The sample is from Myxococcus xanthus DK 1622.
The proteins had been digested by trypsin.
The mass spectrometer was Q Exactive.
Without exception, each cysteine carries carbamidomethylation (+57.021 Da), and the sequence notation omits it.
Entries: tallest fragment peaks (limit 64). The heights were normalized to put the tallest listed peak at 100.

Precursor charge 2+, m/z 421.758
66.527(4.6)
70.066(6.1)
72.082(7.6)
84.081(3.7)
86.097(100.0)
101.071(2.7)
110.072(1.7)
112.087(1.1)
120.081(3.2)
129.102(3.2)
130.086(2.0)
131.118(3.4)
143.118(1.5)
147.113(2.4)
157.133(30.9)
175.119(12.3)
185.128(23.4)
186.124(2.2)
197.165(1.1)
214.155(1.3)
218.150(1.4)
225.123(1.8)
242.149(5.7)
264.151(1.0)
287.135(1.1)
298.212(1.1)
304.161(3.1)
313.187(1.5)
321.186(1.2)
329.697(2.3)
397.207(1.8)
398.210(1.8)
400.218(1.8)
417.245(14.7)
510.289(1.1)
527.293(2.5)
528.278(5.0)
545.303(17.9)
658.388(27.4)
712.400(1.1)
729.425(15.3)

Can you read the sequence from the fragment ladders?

The uncharged mass of the precursor at m/z 421.758 (2+) is 841.501 Da.

y series read C-terminus first; origin at water plus a proton (19.018):
y1 175.119: +156.101 = R
y2 304.161: +129.042 = E
y3 417.245: +113.084 = L/I
y4 545.303: +128.058 = Q
y5 658.388: +113.085 = L/I
y6 729.425: +71.037 = A
Delta (MH+ - last y): 113.08 = L/I

We read the b series from the N-terminus, starting from a proton (1.007):
b2 185.128: +184.121 = possibly A + L/I
b3 298.212: +113.084 = L/I

Assigned peptide LALQLER, theoretical mass 841.502 Da. The steps do not tell L from I, so the letters chosen there are not shown by the ladders.

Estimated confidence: 0.99
Interpreted peaks: 86.097 imm L/I, 101.071 imm Q, 112.087 imm R-NH3, 157.133 a2, 175.119 y1, 185.128 b2, 214.155 internal-LQ-CO, 242.149 internal-LQ, 264.151 y4-H2O++, 287.135 y2-NH3, 298.212 b3, 304.161 y2, 313.187 internal-ALQ, 321.186 y5-NH3++, 329.697 y5++, 400.218 y3-NH3, 417.245 y3, 527.293 y4-H2O, 528.278 y4-NH3, 545.303 y4, 658.388 y5, 712.400 y6-NH3, 729.425 y6